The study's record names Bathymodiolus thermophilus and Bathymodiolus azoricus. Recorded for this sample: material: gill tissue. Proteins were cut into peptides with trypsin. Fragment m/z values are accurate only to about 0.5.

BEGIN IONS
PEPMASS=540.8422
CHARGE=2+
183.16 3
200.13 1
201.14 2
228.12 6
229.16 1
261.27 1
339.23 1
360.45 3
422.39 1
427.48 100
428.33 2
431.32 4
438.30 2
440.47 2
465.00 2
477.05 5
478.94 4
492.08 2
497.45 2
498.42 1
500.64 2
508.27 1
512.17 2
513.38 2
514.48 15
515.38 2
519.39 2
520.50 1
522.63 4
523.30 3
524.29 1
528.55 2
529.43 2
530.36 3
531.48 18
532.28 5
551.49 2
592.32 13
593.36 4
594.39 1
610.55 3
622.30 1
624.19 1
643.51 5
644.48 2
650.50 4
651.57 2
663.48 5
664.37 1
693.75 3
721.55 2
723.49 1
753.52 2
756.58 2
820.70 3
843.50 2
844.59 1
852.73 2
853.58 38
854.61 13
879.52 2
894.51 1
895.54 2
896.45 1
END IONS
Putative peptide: AGVPIIVAVNK, 99%
Formula: C50H89N13O13 | Monoisotopic mass: 1079.6703 Da | Precursor error: -0.4 ppm | Matched intensity: 63% | Bond coverage: 7 of 10 | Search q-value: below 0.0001 | Residues whose order the peaks leave open: A1-G2, P4-I5, N10-K11
Labelled peaks:
- b3, 228.12
- y8++, 427.48
- y4, 431.32
- b5, 438.30
- y9++, 477.05
- y5, 530.36
- prec-H2O++, 531.48
- y6, 643.51
- y6 M+1, 644.48
- b7, 650.50
- b7 M+1, 651.57
- b8, 721.55
- b9, 820.70
- y8, 853.58
- y8 M+1, 854.61